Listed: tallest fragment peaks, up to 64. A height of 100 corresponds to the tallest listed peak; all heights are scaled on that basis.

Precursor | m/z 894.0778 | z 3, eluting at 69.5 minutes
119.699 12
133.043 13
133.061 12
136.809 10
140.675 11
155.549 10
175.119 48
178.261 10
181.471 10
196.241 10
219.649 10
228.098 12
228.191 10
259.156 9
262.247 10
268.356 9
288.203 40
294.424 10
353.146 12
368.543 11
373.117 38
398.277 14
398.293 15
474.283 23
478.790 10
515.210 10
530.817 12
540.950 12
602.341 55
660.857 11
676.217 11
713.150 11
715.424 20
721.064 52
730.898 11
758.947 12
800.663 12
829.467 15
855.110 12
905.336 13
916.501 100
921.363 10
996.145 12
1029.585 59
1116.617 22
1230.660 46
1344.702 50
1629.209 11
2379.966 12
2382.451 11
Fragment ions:
mz,ion
175.119,y1+
288.203,y2+
474.283,y3+
602.341,y4+
715.424,y5+
829.467,y6+
916.501,y7+
1029.585,y8+
1116.617,y9+
1230.660,y10+
1344.702,y11+
905.336,b9+
373.117,b3-H2O+
133.043,C(cam) immonium
Potential peptides:
#1 ETC(cam)ADGEAAGC(cam)TINNSLSNIQWLR [99%]
Mods: carbamidomethylation on C3 and carbamidomethylation on C11
Molecular formula: C109H174N34O41S2
Precursor mass error: +3.7 ppm
Matched intensity: 55%
Backbone bonds with an ion: 12 of 23
Protein's organism: Homo sapiens
Order not shown by the fragments: E1-A9, G10-I13

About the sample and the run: Sample species: Homo sapiens. Sample conditions: strain: U2OS; material: cells; method: Q Exactive HF; fraction: F3. Proteins were proteolysed with trypsin. Peptides were fragmented with HCD.